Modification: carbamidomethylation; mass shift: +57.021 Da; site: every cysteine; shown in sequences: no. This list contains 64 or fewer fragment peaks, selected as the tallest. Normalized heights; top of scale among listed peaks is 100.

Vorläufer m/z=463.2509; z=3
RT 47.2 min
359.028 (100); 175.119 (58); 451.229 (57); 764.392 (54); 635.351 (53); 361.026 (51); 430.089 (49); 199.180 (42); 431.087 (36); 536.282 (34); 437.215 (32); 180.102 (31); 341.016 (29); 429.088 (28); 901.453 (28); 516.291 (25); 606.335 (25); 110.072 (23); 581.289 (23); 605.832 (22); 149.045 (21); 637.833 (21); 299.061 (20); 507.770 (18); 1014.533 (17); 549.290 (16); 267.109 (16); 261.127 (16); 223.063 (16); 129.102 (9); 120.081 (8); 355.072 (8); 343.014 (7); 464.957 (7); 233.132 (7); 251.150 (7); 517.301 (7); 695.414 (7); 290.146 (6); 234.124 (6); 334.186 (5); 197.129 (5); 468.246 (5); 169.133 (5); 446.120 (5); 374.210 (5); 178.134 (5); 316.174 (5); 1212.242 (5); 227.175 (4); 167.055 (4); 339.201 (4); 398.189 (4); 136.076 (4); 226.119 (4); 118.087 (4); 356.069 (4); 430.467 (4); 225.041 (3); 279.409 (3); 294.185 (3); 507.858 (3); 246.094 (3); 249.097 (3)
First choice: ILM(ox)LHEVVFDR [high]
Modifications: oxidation on M3 | Formula: C63H102N16O17S | Matched intensity: 52% | From protein: MAPK/MAK/MRK overlapping kinase (MOK, Q9UQ07) | Position in protein: 63-73 | Taxon: Homo sapiens | Residues whose order the peaks leave open: none
Identified fragments: 175.119 (y1 +R); 290.146 (y2 +D); 437.215 (y3 +F); 536.282 (y4 +V); 635.351 (y5 +V); 764.392 (y6 +E); 901.453 (y7 +H); 451.229 (y7(2+)); 1014.533 (y8 +L); 507.770 (y8(2+)); 581.289 (y9(2+) +M(ox)); 637.833 (y10(2+) +L); 227.175 (b2 +IL); 374.210 (b3 +M(ox)); 549.290 (y9-64(2+)); 605.832 (y10-64(2+)); 199.180 (a2); 233.132 (int(LM(ox)-28)); 249.097 (int(HE-18)); 251.150 (int(LH)); 261.127 (int(LM(ox))); 267.109 (int(HE)); 110.072 (immonium H); 120.081 (immonium F); 606.335 (y10-64(2+) iso1)

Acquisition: The biological source of the sample is Homo sapiens. The spectra were recorded with HCD fragmentation.